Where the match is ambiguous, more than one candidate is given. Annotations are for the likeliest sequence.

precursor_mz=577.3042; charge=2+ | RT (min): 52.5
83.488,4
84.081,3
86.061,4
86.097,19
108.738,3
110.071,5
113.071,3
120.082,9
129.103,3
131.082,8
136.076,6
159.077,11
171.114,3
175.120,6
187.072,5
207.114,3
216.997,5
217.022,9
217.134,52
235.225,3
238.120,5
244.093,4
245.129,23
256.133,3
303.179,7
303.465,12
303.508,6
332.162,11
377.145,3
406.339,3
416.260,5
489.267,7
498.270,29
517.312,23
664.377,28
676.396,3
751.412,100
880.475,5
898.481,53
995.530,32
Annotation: 175.120: y1 +R, 303.179: y3 +GA, 416.260: y4 +L, 517.312: y5 +T, 664.377: y6 +F, 751.412: y7 +S, 898.481: y8 +F, 995.530: y9 +P, 498.270: y9²⁺, 159.077: b2 +GT, 256.133: b3 +P, 880.475: y8-H2O, 489.267: y9-H2O²⁺, 238.120: b3-H2O, 131.082: a2, 171.114: int(LG), 217.134: int(PF-CO), 245.129: int(PF), 332.162: int(PFS), 86.097: imm. L/I, 120.082: imm. F
Candidates, best first:
1. GTPFSFTLGAR, probability 99%
Modified residues: none; Backbone bonds with an ion: 8 of 10; Protein: peptidylprolyl isomerase (Dmel\CG14715, Q9VGK3); Residues the ladder does not order: G1-T2, G9-A10

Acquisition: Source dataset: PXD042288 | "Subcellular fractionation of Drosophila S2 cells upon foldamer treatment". Sample species: Drosophila melanogaster. Sample conditions: material: cultured cells; medium: Schneider's Drosophila medium; time: 48 h. Digestion: trypsin. Acquisition: HCD on Q Exactive HF.